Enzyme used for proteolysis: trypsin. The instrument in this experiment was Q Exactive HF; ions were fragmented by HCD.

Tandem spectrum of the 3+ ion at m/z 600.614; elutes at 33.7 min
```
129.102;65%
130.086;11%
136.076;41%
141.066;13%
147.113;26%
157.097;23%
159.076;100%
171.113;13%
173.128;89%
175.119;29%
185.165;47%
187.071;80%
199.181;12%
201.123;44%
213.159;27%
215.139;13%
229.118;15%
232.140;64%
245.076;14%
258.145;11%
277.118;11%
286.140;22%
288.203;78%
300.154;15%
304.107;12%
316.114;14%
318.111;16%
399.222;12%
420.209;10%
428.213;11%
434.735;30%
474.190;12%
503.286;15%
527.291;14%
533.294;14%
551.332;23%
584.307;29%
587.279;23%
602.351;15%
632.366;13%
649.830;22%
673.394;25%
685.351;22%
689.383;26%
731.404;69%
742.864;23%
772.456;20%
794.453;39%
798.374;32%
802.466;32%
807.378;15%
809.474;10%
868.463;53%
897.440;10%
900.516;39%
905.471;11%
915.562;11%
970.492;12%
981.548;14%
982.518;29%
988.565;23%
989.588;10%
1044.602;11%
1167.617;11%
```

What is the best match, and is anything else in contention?
DAEDAMDALHGTIIDGR 99%

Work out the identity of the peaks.
175.119	y1
232.140	y2
731.404	y7
868.463	y8
434.735	y8++
981.548	y9
1167.617	y11
584.307	y11++
649.830	y12++
685.351	y13++
742.864	y14++
807.378	y15++
187.071	b2
316.114	b3
798.374	y15-H2O++
159.076	a2
286.140	int(IDG)
300.154	int(DAL)
318.111	int(DAM)
399.222	int(IIDG)

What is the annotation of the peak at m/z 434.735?
At m/z 434.735 the ion is y8++, which denotes the last 8 residues (HGTIIDGR), charge 2+.

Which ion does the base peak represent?
m/z 159.076, ion a2, the first 2 residues (DA), charge 1+, minus CO.

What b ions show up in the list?
b2 and b3.

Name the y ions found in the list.
y1, y2, y7, y8, y9, y11, y12, y13, y14 and y15.